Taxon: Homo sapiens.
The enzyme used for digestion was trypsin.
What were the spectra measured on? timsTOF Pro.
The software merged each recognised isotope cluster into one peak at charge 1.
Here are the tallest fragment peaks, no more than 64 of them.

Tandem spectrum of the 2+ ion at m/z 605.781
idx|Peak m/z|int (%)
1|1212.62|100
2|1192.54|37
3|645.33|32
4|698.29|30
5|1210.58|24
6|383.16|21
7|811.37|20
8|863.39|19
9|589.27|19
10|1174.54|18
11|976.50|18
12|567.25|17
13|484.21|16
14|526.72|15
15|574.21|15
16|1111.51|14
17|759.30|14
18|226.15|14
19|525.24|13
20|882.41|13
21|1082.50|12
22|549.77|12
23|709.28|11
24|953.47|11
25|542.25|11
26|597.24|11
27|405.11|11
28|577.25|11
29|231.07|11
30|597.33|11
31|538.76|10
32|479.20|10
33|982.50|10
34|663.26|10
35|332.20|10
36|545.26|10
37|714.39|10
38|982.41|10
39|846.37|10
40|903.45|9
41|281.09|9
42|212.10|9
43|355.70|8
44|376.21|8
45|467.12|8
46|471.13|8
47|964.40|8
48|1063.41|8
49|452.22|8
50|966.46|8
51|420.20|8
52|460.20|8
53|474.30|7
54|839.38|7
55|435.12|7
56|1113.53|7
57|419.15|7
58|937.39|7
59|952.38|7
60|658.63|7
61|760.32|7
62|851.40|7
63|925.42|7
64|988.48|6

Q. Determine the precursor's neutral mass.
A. Neutral mass = 2 × (m/z − 1.00728) = 1209.547 Da.

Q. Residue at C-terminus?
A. R, that is, arginine.

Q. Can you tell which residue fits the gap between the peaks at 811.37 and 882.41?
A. A difference of 71.04 is observed; it matches alanine (A), residue mass 71.04.

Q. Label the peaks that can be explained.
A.
- 452.22: y3 +YNR
- 567.25: y4 +D
- 698.29: y5 +M
- 811.37: y6 +I
- 882.41: y7 +A
- 953.47: y8 +A
- 1082.50: y9 +E
- 383.16: b4-NH3

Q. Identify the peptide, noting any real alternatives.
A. QEAAIMDYNR (prob. 99%)

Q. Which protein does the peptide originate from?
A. Laminin subunit gamma-1 (LAMC1, P11047), residues 1568 to 1577.

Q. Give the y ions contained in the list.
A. y3, y4, y5, y6, y7, y8 and y9.

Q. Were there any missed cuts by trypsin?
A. None present.

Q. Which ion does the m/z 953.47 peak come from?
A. The signal at m/z 953.47 corresponds to y8, namely the last 8 residues (AAIMDYNR), charge 1+.